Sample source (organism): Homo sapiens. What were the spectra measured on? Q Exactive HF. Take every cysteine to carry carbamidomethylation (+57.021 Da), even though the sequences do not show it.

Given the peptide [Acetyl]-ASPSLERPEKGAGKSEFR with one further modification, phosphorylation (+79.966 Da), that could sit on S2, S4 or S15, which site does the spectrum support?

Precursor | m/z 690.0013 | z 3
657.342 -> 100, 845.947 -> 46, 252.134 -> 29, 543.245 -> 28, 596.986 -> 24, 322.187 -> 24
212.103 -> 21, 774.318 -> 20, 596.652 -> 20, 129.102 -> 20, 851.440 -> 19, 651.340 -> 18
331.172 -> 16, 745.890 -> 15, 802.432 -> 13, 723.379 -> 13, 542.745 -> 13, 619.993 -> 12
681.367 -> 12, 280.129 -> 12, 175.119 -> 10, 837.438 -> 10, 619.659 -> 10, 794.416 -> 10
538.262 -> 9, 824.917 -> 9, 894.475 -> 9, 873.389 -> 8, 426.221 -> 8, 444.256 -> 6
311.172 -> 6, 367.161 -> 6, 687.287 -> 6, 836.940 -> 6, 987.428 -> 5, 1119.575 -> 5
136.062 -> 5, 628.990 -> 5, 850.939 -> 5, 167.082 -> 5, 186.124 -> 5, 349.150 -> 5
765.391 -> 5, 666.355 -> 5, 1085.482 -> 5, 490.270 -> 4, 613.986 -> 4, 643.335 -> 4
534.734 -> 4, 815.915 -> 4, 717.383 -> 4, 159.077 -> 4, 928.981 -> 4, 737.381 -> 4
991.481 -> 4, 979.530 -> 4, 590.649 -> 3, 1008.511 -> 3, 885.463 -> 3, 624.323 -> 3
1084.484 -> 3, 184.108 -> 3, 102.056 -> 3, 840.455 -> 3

Judged by y15++ at 845.947 and y16++ at 894.475, the fit is to S2 and not to S4. Take y13++ at 745.890, y15++ at 845.947 and y8 at 851.440: this evidence fits S2 and not S15. The site is S2, that is, [Acetyl]-AS[Phospho]PSLERPEKGAGKSEFR.

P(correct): 90%
Runners-up: [Acetyl]-ASPS[Phospho]LERPEKGAGKSEFR (confidence 10%)
Labelled peaks for the leading candidate:
y1 +R: 175.119
y2 +F: 322.187
y4 +SE: 538.262
y5 +K: 666.355
y6 +G: 723.379
y7 +A: 794.416
y8 +G: 851.440
y8++: 426.221
y9 +K: 979.530
y9++: 490.270
y12++ +RPE: 681.367
y13++ +E: 745.890
y14++ +L: 802.432
y15++ +S: 845.947
y16++ +P: 894.475
y16+++: 596.652
y13-NH3++: 737.381
y15-H2O++: 836.940
y15-NH3++: 837.438
y16-H2O++: 885.463
y17-H3PO4++: 928.981
b3-H3PO4: 280.129
b4-H3PO4: 367.161
b7-H3PO4: 765.391
b9-H3PO4: 991.481
b10-H3PO4: 1119.575
b12-H3PO4++: 624.323
b16-H3PO4++: 824.917
parent-H3PO4+++: 657.342
internal-KG: 186.124
immonium E: 102.056
y16+++ M+1: 596.986